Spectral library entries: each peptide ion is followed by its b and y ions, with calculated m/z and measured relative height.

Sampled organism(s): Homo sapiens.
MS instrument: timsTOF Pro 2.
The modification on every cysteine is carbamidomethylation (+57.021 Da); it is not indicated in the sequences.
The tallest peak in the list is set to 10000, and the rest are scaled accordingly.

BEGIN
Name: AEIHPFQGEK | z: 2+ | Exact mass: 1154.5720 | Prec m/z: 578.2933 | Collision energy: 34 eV
idx  ProductMz  Intensity  label
1  314.171  1892  b3
2  333.177  2141  y3
3  451.230  3970  b4
4  461.235  1310  y4
5  548.283  1019  b5
6  608.304  2910  y5
7  695.351  1726  b6
8  705.357  10000  y6
9  823.410  1081  b7
10  842.416  3098  y7
11  880.431  374  b8
12  955.500  1164  y8
13  1009.474  2433  b9
14  1084.542  1517  y9
END

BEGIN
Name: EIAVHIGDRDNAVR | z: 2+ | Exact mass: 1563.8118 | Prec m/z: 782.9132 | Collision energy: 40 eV
idx  ProductMz  Intensity  label
1  459.267  3884  y4
2  550.298  10000  b5
3  574.294  5728  y5
4  730.395  3787  y6
5  835.431  5435  b8
6  991.532  5728  b9
7  1015.528  2524  y9
8  1106.559  4758  b10
9  1152.587  2427  y10
END

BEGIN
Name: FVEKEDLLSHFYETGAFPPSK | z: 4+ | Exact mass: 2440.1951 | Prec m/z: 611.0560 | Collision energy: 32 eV
idx  ProductMz  Intensity  label
1  247.144  2018  b2
2  331.198  4265  y3
3  376.187  413  b3
4  428.250  10000  y4
5  504.282  2798  b4
6  575.319  5273  y5
7  599.809  4128  b10++
8  633.324  3716  b5
9  646.356  3164  y6
10  673.343  3716  b11++
11  703.377  6011  y7
12  748.351  1973  b6
13  754.875  3945  b12++
14  804.425  413  y8
15  819.396  2708  b13++
16  861.435  2156  b7
17  869.920  3486  b14++
18  898.430  4175  b15++
19  933.949  3394  b16++
20  974.519  1605  b8
21  1033.515  2891  y18++
22  1061.551  2156  b9
END

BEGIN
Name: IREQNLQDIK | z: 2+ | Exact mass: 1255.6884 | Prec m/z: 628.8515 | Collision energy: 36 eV
idx  ProductMz  Intensity  label
1  260.197  836  y2
2  375.224  1278  y3
3  399.235  1254  b3
4  503.282  2211  y4
5  527.294  1647  b4
6  616.366  1007  y5
7  641.337  2581  b5
8  754.421  3784  b6
9  858.468  836  y7
10  882.479  2433  b7
11  987.511  1081  y8
12  997.506  10000  b8
13  1110.590  1572  b9
END

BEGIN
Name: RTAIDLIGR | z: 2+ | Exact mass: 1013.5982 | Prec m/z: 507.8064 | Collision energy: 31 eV
idx  ProductMz  Intensity  label
1  458.309  8213  y4
2  557.304  10000  b5
3  573.336  7261  y5
4  670.388  7998  b6
5  686.420  9160  y6
6  757.457  6421  y7
7  783.472  7788  b7
8  840.494  6211  b8
9  858.504  6421  y8
END

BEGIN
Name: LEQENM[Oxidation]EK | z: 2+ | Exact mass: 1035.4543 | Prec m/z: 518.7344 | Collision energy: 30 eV
idx  ProductMz  Intensity  label
1  371.193  2578  b3
2  537.234  4653  y4
3  666.276  10000  y5
4  761.313  2578  b6
5  794.335  2766  y6
END